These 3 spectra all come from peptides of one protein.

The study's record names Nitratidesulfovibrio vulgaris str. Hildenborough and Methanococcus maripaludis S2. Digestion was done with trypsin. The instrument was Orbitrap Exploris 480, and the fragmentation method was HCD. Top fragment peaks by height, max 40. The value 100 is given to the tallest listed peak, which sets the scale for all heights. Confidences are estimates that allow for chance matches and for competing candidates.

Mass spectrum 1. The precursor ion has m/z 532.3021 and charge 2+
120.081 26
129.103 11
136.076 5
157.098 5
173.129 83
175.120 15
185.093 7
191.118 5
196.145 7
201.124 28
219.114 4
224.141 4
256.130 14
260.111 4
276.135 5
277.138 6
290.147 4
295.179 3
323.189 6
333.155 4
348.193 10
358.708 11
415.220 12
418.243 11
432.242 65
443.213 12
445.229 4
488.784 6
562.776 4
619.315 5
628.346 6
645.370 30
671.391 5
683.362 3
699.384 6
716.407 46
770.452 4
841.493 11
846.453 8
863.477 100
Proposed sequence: SIFANLKDR - near certain
Fragment ions:
120.081 26 imm. F
129.103 11 unknown
136.076 5 unknown
157.098 5 unknown
173.129 83 a2
175.120 15 y1
185.093 7 unknown
191.118 5 FA-CO internal
196.145 7 unknown
201.124 28 b2
219.114 4 FA internal
224.141 4 unknown
256.130 14 unknown
260.111 4 unknown
276.135 5 unknown
277.138 6 unknown
290.147 4 y2
295.179 3 unknown
323.189 6 y5++
333.155 4 FAN internal
348.193 10 b3
358.708 11 y6++
415.220 12 unknown
418.243 11 y3
432.242 65 y7++
443.213 12 unknown
445.229 4 unknown
488.784 6 y8++
562.776 4 unknown
619.315 5 unknown
628.346 6 b6-H2O
645.370 30 y5
671.391 5 unknown
683.362 3 unknown
699.384 6 y6-NH3
716.407 46 y6
770.452 4 unknown
841.493 11 unknown
846.453 8 y7-NH3
863.477 100 y7

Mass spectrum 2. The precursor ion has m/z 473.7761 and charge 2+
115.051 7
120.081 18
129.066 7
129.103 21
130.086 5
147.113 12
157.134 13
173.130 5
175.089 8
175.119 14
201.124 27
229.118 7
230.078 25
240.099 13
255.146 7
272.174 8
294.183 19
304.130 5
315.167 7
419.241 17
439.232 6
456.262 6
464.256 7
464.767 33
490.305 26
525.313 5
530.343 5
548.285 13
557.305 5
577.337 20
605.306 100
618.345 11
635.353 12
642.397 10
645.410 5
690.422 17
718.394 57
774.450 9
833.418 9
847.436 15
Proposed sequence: QQLSPVFK - near certain
Fragment ions:
115.051 7 unknown
120.081 18 imm. F
129.066 7 unknown
129.103 21 y1-H2O
130.086 5 y1-NH3
147.113 12 y1
157.134 13 unknown
173.130 5 unknown
175.089 8 unknown
175.119 14 unknown
201.124 27 unknown
229.118 7 unknown
230.078 25 unknown
240.099 13 b2-NH3
255.146 7 unknown
272.174 8 unknown
294.183 19 y2
304.130 5 unknown
315.167 7 unknown
419.241 17 unknown
439.232 6 b4-H2O
456.262 6 unknown
464.256 7 unknown
464.767 33 precursor-H2O++
490.305 26 y4
525.313 5 unknown
530.343 5 unknown
548.285 13 unknown
557.305 5 unknown
577.337 20 y5
605.306 100 unknown
618.345 11 unknown
635.353 12 b6-H2O
642.397 10 unknown
645.410 5 unknown
690.422 17 y6
718.394 57 unknown
774.450 9 unknown
833.418 9 unknown
847.436 15 unknown
Likely also present: GGDLGEFPR (2+), giving 115.051 -> b2, 175.119 -> y1, 230.078 -> b3, 272.174 -> y2, 419.241 -> y3, 548.285 -> y4, 605.306 -> y5, 718.394 -> y6, 833.418 -> y7

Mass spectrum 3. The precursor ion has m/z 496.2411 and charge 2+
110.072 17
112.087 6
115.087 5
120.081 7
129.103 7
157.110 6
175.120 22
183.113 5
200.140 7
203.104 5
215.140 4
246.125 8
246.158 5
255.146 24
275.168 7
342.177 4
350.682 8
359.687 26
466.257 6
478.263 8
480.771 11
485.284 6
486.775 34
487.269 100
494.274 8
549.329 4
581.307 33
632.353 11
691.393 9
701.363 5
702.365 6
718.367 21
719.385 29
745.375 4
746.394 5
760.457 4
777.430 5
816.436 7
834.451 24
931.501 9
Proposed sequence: SWHSATFR - near certain
Fragment ions:
110.072 17 imm. H
112.087 6 imm. R-NH3
115.087 5 unknown
120.081 7 imm. F
129.103 7 unknown
157.110 6 y1-H2O
175.120 22 y1
183.113 5 unknown
200.140 7 unknown
203.104 5 unknown
215.140 4 unknown
246.125 8 a2
246.158 5 unknown
255.146 24 unknown
275.168 7 unknown
342.177 4 unknown
350.682 8 y6-H2O++
359.687 26 y6++
466.257 6 unknown
478.263 8 unknown
480.771 11 unknown
485.284 6 unknown
486.775 34 unknown
487.269 100 unknown
494.274 8 y4
549.329 4 unknown
581.307 33 y5
632.353 11 unknown
691.393 9 unknown
701.363 5 unknown
702.365 6 unknown
718.367 21 y6
719.385 29 unknown
745.375 4 unknown
746.394 5 unknown
760.457 4 unknown
777.430 5 unknown
816.436 7 unknown
834.451 24 unknown
931.501 9 unknown
Likely also present: RGSLAFSPR (2+), giving 485.284 -> b5, 632.353 -> b6, 719.385 -> b7, 777.430 -> y7, 816.436 -> b8, 834.451 -> y8

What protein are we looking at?
Uncharacterized protein (DVU_1650, Q72BI6, Nitratidesulfovibrio vulgaris).

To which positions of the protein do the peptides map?
SIFANLKDR (2-10), QQLSPVFK (318-325), SWHSATFR (362-369).

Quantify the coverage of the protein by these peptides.
covered=25; length=374 residues; coverage=7%